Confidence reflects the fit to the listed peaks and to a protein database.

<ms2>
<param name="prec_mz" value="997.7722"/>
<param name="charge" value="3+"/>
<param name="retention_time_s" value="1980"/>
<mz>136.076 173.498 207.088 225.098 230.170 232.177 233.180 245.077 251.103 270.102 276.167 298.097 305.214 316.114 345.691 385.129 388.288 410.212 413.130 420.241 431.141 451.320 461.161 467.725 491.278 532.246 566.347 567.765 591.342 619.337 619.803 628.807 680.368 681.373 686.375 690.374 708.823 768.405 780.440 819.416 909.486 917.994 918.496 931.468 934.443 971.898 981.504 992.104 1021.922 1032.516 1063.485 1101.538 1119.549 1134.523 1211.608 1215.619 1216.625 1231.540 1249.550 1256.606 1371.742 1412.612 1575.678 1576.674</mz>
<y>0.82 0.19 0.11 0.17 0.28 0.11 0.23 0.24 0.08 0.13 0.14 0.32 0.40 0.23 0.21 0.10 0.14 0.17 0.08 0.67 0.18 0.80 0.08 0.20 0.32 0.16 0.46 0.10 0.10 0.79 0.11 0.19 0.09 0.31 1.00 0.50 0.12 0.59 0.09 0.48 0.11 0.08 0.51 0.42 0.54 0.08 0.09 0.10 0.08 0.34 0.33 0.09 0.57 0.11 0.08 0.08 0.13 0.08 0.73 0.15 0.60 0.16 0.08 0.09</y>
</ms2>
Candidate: (tmtpro)-DAQAEDEADYYC(cam)HSTYSDDK(tmtpro)
P(correct): 0.99
Lower-ranked matches: none
Modifications: a TMTpro tag on the N-terminus, carbamidomethylation on C12 and a TMTpro tag on K20
Chemical formula: C114[13C]14H185N27[15N]4O49S
Calculated monoisotopic mass: 2990.3009 Da
Intensity explained: 72%
Backbone bonds with an ion: 19 of 19
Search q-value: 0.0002
Measured neutral mass: 2990.295 Da
Residues the ladder does not order: none
Explained peaks: 136.076 Imm-Y | 451.320 y1 | 619.337 b3 | 1249.550 b9 | 420.241 b1 | 768.405 y4 | 1119.549 y7 | 934.443 b6 | 690.374 b4 | 819.416 b5 | 566.347 y2 | 931.468 y5 | 305.214 tag ion | 1032.516 y6 | 1063.485 b7 | 491.278 b2 | 298.097 int(C(cam)H) | 681.373 y3 | 245.077 int(ED) | 316.114 int(AED) | 628.807 y8²⁺ | 431.141 int(DEAD) | 225.098 int(HS) | 1412.612 b10 | 1256.606 y8 | 270.102 int(C(cam)H-CO) | 708.823 y9²⁺ | 207.088 int(HS-H2O) | 619.803 y8-H2O²⁺ | 1134.523 b8 | 992.104 precursor-NH3³⁺ | 385.129 int(C(cam)HS) | 591.342 a3 | 1576.674 b11+i | 1101.538 y7-H2O | 1231.540 b9-H2O | 1575.678 b11 | 1021.922 b15-H2O²⁺ | 971.898 b14-NH3²⁺ | 251.103 int(YS) | 461.161 int(YC(cam)H)

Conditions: The sample was taken from Rattus norvegicus. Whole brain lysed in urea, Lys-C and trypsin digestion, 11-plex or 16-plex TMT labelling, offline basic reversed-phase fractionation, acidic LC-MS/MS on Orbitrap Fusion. Conditions of this sample: material: whole brain. Digestion enzyme: trypsin. Acquisition: HCD on Orbitrap Fusion.